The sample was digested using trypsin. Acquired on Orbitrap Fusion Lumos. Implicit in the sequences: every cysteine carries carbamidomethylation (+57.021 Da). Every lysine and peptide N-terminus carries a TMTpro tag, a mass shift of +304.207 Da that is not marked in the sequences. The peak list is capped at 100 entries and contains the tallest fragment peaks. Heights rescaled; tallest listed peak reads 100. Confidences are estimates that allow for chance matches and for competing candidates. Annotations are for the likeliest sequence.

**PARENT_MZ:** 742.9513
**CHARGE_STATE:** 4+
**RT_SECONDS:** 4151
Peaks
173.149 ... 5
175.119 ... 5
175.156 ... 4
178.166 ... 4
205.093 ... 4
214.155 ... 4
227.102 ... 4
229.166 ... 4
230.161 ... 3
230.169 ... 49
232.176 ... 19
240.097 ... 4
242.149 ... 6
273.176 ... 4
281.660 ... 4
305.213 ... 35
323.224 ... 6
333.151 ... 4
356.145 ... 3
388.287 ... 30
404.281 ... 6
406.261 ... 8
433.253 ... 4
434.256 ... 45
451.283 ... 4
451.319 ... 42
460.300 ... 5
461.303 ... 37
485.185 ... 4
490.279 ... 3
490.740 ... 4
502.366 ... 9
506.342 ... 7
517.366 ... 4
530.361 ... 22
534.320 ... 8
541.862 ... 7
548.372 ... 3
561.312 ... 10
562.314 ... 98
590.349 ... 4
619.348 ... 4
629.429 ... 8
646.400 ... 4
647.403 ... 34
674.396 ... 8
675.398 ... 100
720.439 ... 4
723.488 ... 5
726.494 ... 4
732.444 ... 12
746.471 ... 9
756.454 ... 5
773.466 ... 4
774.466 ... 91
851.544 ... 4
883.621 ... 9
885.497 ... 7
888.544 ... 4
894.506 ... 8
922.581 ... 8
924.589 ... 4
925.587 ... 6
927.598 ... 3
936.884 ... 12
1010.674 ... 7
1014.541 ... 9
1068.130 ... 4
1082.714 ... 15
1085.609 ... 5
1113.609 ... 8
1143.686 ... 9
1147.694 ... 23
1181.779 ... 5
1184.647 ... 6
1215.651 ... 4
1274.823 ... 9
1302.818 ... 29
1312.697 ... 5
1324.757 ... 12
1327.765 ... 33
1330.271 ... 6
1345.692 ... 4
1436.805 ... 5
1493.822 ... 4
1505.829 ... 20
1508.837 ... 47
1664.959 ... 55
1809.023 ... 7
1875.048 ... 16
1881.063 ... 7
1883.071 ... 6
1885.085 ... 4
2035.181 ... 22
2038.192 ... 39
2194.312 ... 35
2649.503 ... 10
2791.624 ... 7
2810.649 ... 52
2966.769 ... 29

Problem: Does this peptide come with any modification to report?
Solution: Negative.

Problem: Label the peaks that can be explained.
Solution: {"305.213": "intact tag", "356.145": "PEE internal", "406.261": "a1+", "434.256": "b1+", "451.319": "y1+", "485.185": "PEEE internal", "506.342": "y3++", "534.320": "a2+", "541.862": "y4++", "562.314": "b2+", "629.429": "VPK internal", "647.403": "a3+", "675.398": "b3+", "720.439": "y7++", "732.444": "y11+++", "746.471": "a4+", "756.454": "b4-H2O+", "774.466": "b4+", "883.621": "y2+", "885.497": "b10-H2O++", "894.506": "b10++", "1014.541": "PKPEEE internal", "1082.714": "y4+", "1147.694": "y12++", "1181.779": "y5+"}

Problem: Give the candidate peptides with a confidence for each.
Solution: EQIVPKPEEEVAQKK 99%

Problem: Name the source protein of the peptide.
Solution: Large ribosomal subunit protein uL22 (Rpl17, Q9CPR4), residues 154 to 168; it is shared, with other genes numbering 1.

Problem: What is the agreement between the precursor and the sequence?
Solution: The error is +0.3 ppm relative to the theoretical m/z of 742.9511.

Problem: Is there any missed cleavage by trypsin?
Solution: 1 missed, following K14.